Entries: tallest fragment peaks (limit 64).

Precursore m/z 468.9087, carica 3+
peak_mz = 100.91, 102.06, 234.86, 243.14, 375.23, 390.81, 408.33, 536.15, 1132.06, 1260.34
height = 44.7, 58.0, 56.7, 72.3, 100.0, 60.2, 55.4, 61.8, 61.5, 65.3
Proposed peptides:
1. ELEGLLEDMSIR, about even
Neutral mass: 1403.704 Da
Interpreted peaks: 375.23 = y3 +SIR, 243.14 = b2 +EL, 102.06 = a1

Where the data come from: Sample source (organism): Mus musculus. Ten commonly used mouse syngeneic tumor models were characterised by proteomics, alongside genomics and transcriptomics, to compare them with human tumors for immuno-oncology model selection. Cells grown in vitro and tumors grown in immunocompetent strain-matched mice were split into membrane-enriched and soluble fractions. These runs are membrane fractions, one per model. The sample: strain: RENCA; tumor type: renal cancer; extract: membrane-enriched fraction. The protein sample was treated with trypsin for digestion. Mass spectrometer: Q Exactive. Fragmentation method: HCD.